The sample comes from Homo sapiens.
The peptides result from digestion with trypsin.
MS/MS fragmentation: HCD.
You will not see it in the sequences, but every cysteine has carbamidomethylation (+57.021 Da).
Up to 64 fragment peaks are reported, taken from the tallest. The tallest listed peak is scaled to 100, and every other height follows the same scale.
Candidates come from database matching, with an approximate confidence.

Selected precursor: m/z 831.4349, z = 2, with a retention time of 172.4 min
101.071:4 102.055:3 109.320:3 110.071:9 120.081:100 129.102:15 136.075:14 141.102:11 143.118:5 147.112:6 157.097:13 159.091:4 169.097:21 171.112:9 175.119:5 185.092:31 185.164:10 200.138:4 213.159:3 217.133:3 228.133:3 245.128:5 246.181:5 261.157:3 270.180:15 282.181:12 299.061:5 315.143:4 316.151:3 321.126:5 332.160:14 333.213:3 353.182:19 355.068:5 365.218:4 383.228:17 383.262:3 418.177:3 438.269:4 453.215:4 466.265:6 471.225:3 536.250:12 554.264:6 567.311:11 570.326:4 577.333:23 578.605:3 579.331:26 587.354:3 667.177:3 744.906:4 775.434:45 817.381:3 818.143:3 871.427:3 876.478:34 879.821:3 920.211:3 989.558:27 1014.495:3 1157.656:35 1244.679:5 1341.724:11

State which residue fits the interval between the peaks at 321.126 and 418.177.
Observed 97.051, residue mass 97.053, matched to proline (P).

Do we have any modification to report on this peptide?
Yes, it is modified: acetylation on the N-terminus.

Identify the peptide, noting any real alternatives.
(ac)-MFPSPALTPTPFSVK (0.99)

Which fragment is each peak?
120.081 immonium F, 129.102 y1-H2O, 141.102 int. PA-CO, 147.112 y1, 157.097 int. PS-CO, 169.097 int. PA, 185.092 int. PS, 217.133 int. FP-CO, 245.128 int. FP, 246.181 y2, 282.181 int. PAL, 321.126 b2, 332.160 int. FPS, 333.213 y3, 353.182 int. PSPA, 383.228 int. PALT, 418.177 b3, 466.265 int. PSPAL, 567.311 int. PSPALT, 570.326 y11-H2O++, 577.333 y5, 579.331 y11++, 744.906 y14++, 775.434 y7, 876.478 y8, 989.558 y9, 1157.656 y11, 1244.679 y12

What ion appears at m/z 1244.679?
The annotation at m/z 1244.679 is y12, which stands for the last 12 residues (SPALTPTPFSVK), charge 1+.